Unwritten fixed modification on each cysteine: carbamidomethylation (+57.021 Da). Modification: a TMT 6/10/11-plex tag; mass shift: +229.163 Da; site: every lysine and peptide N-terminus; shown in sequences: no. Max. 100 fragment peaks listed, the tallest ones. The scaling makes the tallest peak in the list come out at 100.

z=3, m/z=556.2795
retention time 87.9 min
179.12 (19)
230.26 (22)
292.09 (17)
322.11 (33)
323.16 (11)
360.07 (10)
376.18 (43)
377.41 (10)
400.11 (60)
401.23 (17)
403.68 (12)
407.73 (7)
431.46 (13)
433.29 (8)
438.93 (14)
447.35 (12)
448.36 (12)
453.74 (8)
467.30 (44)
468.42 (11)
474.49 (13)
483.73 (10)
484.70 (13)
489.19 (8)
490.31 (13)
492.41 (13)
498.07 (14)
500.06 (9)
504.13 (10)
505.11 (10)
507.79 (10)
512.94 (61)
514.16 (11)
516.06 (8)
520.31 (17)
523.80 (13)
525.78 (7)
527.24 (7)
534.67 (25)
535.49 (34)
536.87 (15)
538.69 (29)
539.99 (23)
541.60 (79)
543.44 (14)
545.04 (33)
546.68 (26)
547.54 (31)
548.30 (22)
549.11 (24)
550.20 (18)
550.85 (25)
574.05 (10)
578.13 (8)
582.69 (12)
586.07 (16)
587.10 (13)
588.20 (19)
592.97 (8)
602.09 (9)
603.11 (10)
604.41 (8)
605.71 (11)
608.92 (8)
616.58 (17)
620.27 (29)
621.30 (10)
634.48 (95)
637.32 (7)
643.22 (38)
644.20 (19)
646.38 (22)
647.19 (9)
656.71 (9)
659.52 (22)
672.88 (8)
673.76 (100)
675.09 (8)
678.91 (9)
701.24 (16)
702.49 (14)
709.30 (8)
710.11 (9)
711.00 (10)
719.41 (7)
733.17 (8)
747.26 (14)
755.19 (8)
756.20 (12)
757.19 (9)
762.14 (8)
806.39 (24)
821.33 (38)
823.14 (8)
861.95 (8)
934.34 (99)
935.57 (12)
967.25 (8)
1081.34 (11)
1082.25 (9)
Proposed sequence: GAETLCYGWPQR, 0.90
Error: +1.8 ppm
Intensity explained: 33%
From protein: Isoform 2 of PH and SEC7 domain-containing protein 1 (Psd, Q5DTT2-2)
Order not fixed by the main ion series: G1-T4, P10-R12
Fragment ions: 400.11 y3, 586.07 y4, 643.22 y5, 322.11 y5 2+, 806.39 y6, 403.68 y6 2+, 483.73 y7 2+, 588.20 b4, 701.24 b5, 431.46 b6 2+, 512.94 b7 2+, 1081.34 b8, 541.60 b8 2+, 634.48 b9 2+, 673.76 b10-H2O 2+, 401.23 y3 M+1, 644.20 y5 M+1, 1082.25 b8 M+1

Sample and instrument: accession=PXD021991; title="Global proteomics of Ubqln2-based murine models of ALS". Species listed for the study: Homo sapiens and Mus musculus. Sample details: material: hippocampus; tmt channels: Ubqln2 knockout and wild type littermates mixed; method: TMT10-plex SPS-MS3, Orbitrap Fusion; fraction: 7. Digestion enzyme: trypsin. Fragmentation was carried out by CID. Expect fragment mass errors of up to 0.5 m/z.